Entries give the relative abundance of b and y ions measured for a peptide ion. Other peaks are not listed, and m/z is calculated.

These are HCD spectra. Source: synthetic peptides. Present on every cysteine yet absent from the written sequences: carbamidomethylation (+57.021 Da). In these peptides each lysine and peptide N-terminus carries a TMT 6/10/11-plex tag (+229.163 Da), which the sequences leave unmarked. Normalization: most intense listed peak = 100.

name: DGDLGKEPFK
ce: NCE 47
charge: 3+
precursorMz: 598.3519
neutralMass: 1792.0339
Peak m/z  intensity  ion
517.246  100  b3
376.276  60  y1
620.397  56  y3
345.197  44  b1
523.344  16  y2
687.351  15  b5
402.219  12  b2
630.330  12  b4
522.808  8  b6++
749.440  8  y4
587.329  6  b7++
638.905  3  y7++
553.852  2  y5++
582.363  2  y6++
724.929  1  y9++
1044.609  1  b6

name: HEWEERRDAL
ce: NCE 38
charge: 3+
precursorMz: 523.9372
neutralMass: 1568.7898
Peak m/z  intensity  ion
496.272  100  b2
380.209  80  y6++
367.229  63  b1
537.770  48  y8++
315.688  33  y5++
811.394  31  b4
341.679  21  b3++
682.351  21  b3
132.102  19  y1
406.200  13  b4++
184.118  9  b1++
248.639  9  b2++
602.291  9  y9++
474.267  8  y4
940.436  8  b5
203.139  5  y2
630.368  4  y5
444.730  3  y7++
470.722  3  b5++
548.772  3  b6++

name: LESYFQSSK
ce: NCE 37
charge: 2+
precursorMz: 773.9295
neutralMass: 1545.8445
Peak m/z  intensity  ion
472.297  100  b2
550.340  78  y3
559.329  77  b3
722.392  76  b4
343.254  70  b1
825.467  59  y5
376.276  55  y1
678.398  53  y4
869.461  53  b5
463.308  49  y2
997.519  46  b6
1075.562  45  y7
1204.605  42  y8
988.530  24  y6
1084.551  21  b7
1171.583  10  b8

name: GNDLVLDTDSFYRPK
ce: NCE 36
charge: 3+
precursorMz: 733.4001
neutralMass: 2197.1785
Peak m/z  intensity  ion
513.800  100  y6++
516.262  66  b3
473.328  61  y2
621.838  45  y8++
728.414  36  b5
629.346  34  b4
956.525  19  b7
376.276  13  y1
841.969  10  y12++
1172.600  10  b9
841.498  9  b6
287.192  7  b1
401.235  7  b2
735.893  7  y10++
1026.593  6  y6
785.427  5  y11++
396.750  4  y4++
679.351  4  y9++
863.436  4  b13++
1357.695  4  y9
237.168  3  y2++
470.284  3  y5++
571.314  3  y7++
1242.668  3  y8
1470.779  3  y10
315.218  2  y3++
792.493  2  y4
899.483  2  y13++
1141.620  2  y7
1259.632  2  b10
1057.573  1  b8

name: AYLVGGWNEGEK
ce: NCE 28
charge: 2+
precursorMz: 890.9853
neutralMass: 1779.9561
Peak m/z  intensity  ion
1105.548  100  y8
676.423  84  b4
577.355  69  b3
562.340  44  y3
1204.616  44  y9
301.207  43  b1
376.276  40  y1
464.271  39  b2
733.445  27  b5
805.425  25  y5
1048.526  24  y7
1405.695  22  b11
1219.631  21  b9
1480.763  19  y11
1317.700  18  y10
790.466  15  b6
976.545  14  b7
691.382  13  y4
1090.588  7  b8

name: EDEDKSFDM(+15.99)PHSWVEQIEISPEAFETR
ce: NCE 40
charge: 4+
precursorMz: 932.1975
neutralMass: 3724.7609
Peak m/z  intensity  ion
712.851  100  b8++
175.119  31  y1
936.442  31  y8
1178.569  30  y10
786.369  27  b9++
849.410  26  y7
1049.526  26  y9
623.315  21  y5
276.167  19  y2
1291.653  15  y11
538.287  14  b5++
581.803  14  b6++
474.240  13  b2
631.629  12  b12+++
718.309  12  b4
752.357  9  y6
1548.754  9  y13
602.619  8  b11+++
655.337  7  b7++
769.693  7  b15+++
1424.695  7  b8
359.213  6  b1
603.282  6  b3
1419.711  6  y12
425.209  5  y7++
726.679  5  b14+++
812.379  4  b16+++
312.161  3  y5++
405.209  3  y3
552.278  3  y4
646.330  3  y11++
693.656  3  b13+++
806.374  3  y20+++
1075.567  3  b5

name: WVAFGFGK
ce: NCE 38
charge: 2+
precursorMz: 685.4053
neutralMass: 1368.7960
Peak m/z  intensity  ion
416.250  100  b1
515.318  62  b2
637.387  52  y4
586.355  47  b3
855.493  45  y6
433.297  38  y2
784.456  33  y5
954.561  24  y7
376.276  21  y1
580.366  18  y3
733.423  16  b4
790.445  12  b5
937.513  6  b6
994.535  3  b7

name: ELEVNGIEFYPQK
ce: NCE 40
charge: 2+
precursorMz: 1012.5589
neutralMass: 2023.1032
Peak m/z  intensity  ion
601.387  100  y3
359.213  70  b1
376.276  55  y1
472.297  36  b2
700.408  29  b4
764.450  19  y4
871.472  12  b6
504.334  11  y2
1210.667  9  y8
911.519  8  y5
814.451  7  b5
1113.599  7  b8
984.556  5  b7
1040.561  4  y6

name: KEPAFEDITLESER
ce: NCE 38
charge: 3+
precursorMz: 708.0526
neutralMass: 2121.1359
Peak m/z  intensity  ion
638.353  100  b7++
358.739  48  b2++
175.119  36  y1
442.784  32  b4++
391.194  25  y3
847.452  24  y7
734.368  21  y6
694.895  18  b8++
407.265  16  b3++
516.318  16  b5++
580.839  16  b6++
745.419  15  b9++
962.479  13  y8
1406.680  13  y12
294.218  10  b1++
633.320  10  y5
520.236  9  y4
1091.521  9  y9
716.471  8  b2
1238.590  8  y10
587.428  7  b1
974.519  5  b13++
866.482  4  b11++
304.162  3  y2
884.561  3  b4
1275.698  3  b7
1309.627  3  y11
801.961  2  b10++
1535.722  2  y13
1031.629  1  b5